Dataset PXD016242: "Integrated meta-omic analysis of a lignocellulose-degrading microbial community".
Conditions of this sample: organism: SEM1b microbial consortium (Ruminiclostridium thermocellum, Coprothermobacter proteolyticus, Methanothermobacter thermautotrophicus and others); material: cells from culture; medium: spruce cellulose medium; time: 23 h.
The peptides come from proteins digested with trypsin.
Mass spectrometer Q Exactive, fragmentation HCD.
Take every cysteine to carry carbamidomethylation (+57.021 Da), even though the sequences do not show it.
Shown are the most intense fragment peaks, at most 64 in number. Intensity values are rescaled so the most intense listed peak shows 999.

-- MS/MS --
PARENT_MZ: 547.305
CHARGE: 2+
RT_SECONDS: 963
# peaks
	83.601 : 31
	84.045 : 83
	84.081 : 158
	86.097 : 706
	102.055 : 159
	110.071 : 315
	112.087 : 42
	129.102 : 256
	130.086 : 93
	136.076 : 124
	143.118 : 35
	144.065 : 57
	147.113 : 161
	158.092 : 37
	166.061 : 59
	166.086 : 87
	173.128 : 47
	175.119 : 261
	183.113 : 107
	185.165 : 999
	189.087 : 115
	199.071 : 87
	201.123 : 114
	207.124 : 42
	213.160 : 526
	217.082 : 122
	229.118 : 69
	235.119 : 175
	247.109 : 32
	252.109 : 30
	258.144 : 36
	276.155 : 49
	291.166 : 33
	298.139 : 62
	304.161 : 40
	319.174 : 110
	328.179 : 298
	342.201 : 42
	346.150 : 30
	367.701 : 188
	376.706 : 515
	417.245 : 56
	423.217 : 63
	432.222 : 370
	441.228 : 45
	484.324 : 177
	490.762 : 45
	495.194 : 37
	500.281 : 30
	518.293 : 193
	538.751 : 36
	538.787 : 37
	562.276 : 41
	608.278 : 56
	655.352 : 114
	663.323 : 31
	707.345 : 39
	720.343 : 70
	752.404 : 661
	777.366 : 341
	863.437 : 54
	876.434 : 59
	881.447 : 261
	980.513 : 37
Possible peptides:
* LVEPHTIER	very strong, 99%
Molecular formula: C48H80N14O15 | Share of listed intensity explained: 71% | Cleavages seen: 8 of 8 | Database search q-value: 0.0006 | Organism: Tepidanaerobacter acetatoxydans | Precursor neutral mass: 1092.595 Da | Order not shown by the fragments: none
Peak annotations:
* 175.119 = y1
* 304.161 = y2
* 417.245 = y3
* 518.293 = y4
* 655.352 = y5
* 328.179 = y5(2+)
* 752.404 = y6
* 376.706 = y6(2+)
* 881.447 = y7
* 441.228 = y7(2+)
* 980.513 = y8
* 490.762 = y8(2+)
* 213.160 = b2
* 342.201 = b3
* 158.092 = y1-NH3
* 500.281 = y4-H2O
* 319.174 = y5-H2O(2+)
* 367.701 = y6-H2O(2+)
* 863.437 = y7-H2O
* 432.222 = y7-H2O(2+)
* 185.165 = a2
* 538.787 = p-NH3(2+)
* 201.123 = internal-VE-CO
* 207.124 = internal-PH-CO
* 229.118 = internal-VE
* 235.119 = internal-PH
* 84.045 = imm E-H2O
* 86.097 = imm L/I
* 102.055 = imm E
* 110.071 = imm H
* 112.087 = imm R-NH3